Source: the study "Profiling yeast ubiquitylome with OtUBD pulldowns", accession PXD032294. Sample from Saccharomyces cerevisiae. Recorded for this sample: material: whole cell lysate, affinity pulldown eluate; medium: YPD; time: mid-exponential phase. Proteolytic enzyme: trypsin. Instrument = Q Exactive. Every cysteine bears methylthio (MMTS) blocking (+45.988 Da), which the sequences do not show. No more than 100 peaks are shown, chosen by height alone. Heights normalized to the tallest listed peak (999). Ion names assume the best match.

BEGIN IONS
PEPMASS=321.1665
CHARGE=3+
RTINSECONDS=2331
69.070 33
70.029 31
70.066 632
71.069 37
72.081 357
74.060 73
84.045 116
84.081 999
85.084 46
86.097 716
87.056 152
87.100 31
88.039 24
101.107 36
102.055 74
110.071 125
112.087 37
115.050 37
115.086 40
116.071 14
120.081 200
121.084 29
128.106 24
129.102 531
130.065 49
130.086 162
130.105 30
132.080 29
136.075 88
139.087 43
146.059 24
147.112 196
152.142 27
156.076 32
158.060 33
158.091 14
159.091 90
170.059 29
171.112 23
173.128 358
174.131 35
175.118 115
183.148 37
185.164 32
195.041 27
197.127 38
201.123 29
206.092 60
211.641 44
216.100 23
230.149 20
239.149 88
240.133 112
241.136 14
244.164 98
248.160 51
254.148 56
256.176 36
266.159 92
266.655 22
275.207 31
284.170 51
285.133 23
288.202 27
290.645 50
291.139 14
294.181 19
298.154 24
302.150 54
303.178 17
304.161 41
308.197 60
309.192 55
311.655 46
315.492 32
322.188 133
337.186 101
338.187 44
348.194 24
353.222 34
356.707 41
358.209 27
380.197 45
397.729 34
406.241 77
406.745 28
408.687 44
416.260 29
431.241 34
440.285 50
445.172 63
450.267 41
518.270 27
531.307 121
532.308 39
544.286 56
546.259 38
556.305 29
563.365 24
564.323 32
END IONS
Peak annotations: 147.112 y1 +K; 74.060 y1++; 284.170 y2 +H; 431.241 y3 +F; 518.270 y4 +S; 158.091 b2++ +KW; 129.102 y1-H2O; 130.086 y1-NH3; 266.159 y2-H2O; 408.687 y6-NH3++; 298.154 b2-NH3; 101.107 a1; 315.492 parent-NH3+++; 84.045 Imm-E-H2O; 84.081 Imm-K-NH3; 102.055 Imm-E; 110.071 Imm-H; 120.081 Imm-F; 159.091 Imm-W; 85.084 Imm-K-NH3 isotope; 121.084 Imm-F isotope; 130.105 y1-H2O isotope
Assignment: KWESFHK
Estimated confidence: 0.85
PTMs: none; Molecular formula: C46H64N12O11; Matched intensity: 36%; Bond coverage: 5 of 6; Stretches of unproven order: K1-W2